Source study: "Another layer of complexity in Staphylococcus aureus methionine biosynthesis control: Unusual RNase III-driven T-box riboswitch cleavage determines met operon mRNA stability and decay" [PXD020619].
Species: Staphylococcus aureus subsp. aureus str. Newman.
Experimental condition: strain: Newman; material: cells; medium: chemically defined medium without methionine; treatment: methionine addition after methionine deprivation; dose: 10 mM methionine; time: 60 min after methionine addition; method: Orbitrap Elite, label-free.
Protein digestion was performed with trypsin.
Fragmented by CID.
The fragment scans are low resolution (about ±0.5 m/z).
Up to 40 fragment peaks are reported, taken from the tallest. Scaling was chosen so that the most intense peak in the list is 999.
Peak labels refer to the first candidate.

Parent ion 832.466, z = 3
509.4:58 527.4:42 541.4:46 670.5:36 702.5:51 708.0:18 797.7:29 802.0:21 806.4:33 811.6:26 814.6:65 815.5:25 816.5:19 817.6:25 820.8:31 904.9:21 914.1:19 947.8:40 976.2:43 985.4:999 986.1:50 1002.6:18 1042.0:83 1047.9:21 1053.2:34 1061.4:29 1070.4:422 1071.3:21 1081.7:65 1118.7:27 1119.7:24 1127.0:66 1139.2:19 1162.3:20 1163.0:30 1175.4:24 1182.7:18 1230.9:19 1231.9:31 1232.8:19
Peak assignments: {"670.5": "y6", "1081.7": "y10", "541.4": "y10++", "802.0": "y15++", "985.4": "y19++", "1042.0": "y20++", "1070.4": "y21++", "1127.0": "y22++", "527.4": "b6", "820.8": "b17++", "1175.4": "b24++", "509.4": "b6-H2O"}
Assignment: ATAIGIPVVAHLGLTPQSVGVM[Oxidation]GYK 90%
Explained intensity: 70%
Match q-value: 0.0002